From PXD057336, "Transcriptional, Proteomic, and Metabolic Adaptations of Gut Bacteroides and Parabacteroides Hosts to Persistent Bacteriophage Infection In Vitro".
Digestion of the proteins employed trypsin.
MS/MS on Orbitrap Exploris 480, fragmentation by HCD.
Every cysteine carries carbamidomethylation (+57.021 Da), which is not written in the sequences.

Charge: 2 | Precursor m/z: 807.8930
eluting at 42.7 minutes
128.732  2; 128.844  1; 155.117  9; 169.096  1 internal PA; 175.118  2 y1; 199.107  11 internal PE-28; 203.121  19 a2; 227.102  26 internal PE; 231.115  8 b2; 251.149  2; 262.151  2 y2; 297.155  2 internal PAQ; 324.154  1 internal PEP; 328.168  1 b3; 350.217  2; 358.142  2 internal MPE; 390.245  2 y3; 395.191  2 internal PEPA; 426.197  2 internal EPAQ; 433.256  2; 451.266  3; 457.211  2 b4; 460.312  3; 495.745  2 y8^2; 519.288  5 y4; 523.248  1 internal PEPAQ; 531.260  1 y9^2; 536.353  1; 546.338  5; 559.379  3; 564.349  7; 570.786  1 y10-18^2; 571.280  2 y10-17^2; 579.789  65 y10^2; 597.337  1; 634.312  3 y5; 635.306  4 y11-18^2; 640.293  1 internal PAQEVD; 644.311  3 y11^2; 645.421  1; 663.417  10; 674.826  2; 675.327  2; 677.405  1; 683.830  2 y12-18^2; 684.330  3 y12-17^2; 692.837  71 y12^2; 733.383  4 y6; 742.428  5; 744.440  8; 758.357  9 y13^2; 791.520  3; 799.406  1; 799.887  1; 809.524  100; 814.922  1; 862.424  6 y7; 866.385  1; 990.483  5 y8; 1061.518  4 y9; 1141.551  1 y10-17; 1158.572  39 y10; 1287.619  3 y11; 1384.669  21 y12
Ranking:
#1 VMPEPAQEVDEKSR [almost certain]
Modifications: none
Theoretical neutral mass: 1613.7719 Da
Precursor mass error: -0.3 ppm
Matched intensity: 66%
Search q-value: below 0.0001
Neutral mass: 1613.771 Da